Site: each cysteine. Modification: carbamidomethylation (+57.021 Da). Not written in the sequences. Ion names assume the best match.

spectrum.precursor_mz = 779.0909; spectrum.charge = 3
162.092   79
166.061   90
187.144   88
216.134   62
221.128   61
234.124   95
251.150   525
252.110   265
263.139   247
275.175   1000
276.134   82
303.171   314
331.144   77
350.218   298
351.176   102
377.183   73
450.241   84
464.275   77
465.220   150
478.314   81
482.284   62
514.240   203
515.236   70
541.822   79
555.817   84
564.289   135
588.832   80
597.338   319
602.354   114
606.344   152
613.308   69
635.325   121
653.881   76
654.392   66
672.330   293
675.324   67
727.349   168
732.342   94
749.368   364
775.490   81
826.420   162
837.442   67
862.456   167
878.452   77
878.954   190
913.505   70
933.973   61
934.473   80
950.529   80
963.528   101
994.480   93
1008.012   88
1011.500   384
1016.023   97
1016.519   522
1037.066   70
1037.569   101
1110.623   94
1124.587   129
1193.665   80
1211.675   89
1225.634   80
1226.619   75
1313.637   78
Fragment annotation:
263.139: y2+ +PF
377.183: y3+ +N
514.240: y4+ +H
613.308: y5+ +V
727.349: y6+ +N
826.420: y7+ +V
1011.500: y9+ +GQ
1124.587: y10+ +L
1225.634: y11+ +T
837.442: y15++
251.150: b2+ +LH
350.218: b3+ +V
478.314: b4+ +K
775.490: b7+ +PSI
482.284: b9++ +ST
1110.623: b10+ +F
555.817: b10++
1211.675: b11+ +T
606.344: b11++
1037.066: b19++
994.480: y9-NH3+
1193.665: b11-H2O+
597.338: b11-H2O++
653.881: b12-H2O++
351.176: internal-NVH
465.220: internal-NVHN
1037.569: b19++ iso1
Shortlist:
* LHVKPSISTFTLGQVNVHNPF: very high
Modified residues: none | Theoretical neutral mass: 2334.2485 Da | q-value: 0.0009 | Protein's organism: Nematostella vectensis

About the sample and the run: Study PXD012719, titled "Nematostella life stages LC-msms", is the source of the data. Source organism: Nematostella vectensis. Proteins were subjected to digestion with trypsin. The peptide ions were fragmented by HCD; the mass spectrometer was Q Exactive.